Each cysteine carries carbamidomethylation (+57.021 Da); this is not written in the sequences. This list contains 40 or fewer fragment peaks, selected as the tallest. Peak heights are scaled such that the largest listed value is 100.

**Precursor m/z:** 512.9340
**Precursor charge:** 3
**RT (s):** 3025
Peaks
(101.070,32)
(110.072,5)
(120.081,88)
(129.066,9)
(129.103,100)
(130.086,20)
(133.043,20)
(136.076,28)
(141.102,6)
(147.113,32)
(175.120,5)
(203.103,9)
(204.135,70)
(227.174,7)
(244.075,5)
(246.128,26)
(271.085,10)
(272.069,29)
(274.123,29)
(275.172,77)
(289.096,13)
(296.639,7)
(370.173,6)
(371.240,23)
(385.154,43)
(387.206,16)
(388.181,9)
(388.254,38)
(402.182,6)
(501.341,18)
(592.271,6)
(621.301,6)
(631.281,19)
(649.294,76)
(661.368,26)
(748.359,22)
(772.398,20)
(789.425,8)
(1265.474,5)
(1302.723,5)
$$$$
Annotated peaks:
147.113: y1
204.135: y2
275.172: y3
388.254: y4
501.341: y5
661.368: y6
789.425: y7
388.181: b4
592.271: b6
296.639: b6++
649.294: b7
748.359: b8
129.103: y1-H2O
130.086: y1-NH3
772.398: y7-NH3
370.173: b4-H2O
631.281: b7-H2O
621.301: a7
129.066: internal AG
227.174: internal LL
246.128: internal CL-CO
274.123: internal CL
289.096: internal QC
387.206: internal CLL
402.182: internal QCL
101.070: imm(Q)
120.081: imm(F)
133.043: imm(C(cam))
Interpretation: KSDGFGGVQCLLAGK
How sure: 0.99
Molecular formula: C66H109N19O21S; Monoisotopic mass: 1535.7766 Da; Precursor mass error: +2.3 ppm; Backbone bonds with an ion: 10 of 14; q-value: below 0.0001; Neutral mass: 1535.780 Da; Stretches of unproven order: K1-G4, F5-G6

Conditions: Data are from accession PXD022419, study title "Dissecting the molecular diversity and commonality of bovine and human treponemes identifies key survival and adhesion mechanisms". Sample details: material: cell pellet. Protein digestion was performed with trypsin. Mass spectrometer used: Q Exactive.